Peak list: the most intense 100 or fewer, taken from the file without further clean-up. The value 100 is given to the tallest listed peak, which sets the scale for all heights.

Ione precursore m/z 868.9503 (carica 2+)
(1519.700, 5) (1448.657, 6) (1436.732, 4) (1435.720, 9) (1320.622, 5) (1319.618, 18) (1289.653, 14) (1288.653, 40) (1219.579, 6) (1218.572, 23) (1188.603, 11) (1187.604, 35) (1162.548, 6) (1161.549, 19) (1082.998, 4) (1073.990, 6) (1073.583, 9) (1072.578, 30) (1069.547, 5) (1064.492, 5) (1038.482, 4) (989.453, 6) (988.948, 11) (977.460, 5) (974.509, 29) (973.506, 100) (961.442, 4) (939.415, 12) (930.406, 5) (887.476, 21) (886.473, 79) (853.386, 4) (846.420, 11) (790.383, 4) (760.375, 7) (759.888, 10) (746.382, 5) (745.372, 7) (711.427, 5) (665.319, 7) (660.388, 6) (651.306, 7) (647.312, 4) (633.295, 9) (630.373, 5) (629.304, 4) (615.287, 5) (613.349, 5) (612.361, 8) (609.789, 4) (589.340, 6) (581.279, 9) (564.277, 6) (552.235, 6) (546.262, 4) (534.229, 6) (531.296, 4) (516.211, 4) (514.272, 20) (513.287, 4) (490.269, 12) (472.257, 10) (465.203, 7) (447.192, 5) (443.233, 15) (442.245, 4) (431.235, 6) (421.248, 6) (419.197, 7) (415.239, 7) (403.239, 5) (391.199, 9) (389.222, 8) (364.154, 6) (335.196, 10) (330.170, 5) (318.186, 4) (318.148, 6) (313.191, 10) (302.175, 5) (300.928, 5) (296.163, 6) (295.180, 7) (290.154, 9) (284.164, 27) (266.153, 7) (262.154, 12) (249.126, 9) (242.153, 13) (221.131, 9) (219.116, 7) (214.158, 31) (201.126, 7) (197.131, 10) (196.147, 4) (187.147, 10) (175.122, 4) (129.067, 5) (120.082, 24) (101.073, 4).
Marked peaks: imm. F 120.082, y1 175.122, b2 201.126, TF-CO internal 221.131, TF internal 249.126, y2 262.154, b3-H2O 284.164, b3 302.175, FTD internal 364.154, y3 391.199, b4-H2O 431.235, TFTD internal 465.203, y4-H2O 472.257, y4 490.269, y5 589.340, b6-H2O 647.312, b6 665.319, y14-H2O++ 759.888, y14-NH3++ 760.375, y8 886.473, y8 isotope 887.476, y9 973.506, y9 isotope 974.509, y10 1072.578, y10 isotope 1073.583, y11 1187.604, y11 isotope 1188.603, y12 1288.653, y12 isotope 1289.653, y13 1435.720, y13 isotope 1436.732
Match: ISTFTDVSPEAVVESR
Assignment confidence: confident
Other candidates: none found
PTMs: none | Elemental formula: C75H121N19O28 | Intensity explained: 52% | Backbone bonds with an ion: 12 of 15 | Order not shown by the fragments: I1-S2, P9-A11
Likely co-fragmented peptide: QIAFAVVGDGEAETGPSMTSWHSTK, charge 3, m/z 869.42; its peaks: b2 242.153, b3 313.191, y3 335.196, b5 531.296, y6 745.372, y7 846.420, y8 977.460, y9 1064.492, y10 1161.549, y11 1218.572, y12 1319.618, y13 1448.657, y14 1519.700

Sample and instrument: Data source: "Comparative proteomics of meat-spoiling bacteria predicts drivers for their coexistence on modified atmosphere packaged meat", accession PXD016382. The sample: material: bacterial cells; medium: meat simulation medium; time: exponential growth phase. The digest was prepared with trypsin. Mass spectrometer Q Exactive HF-X, fragmentation HCD.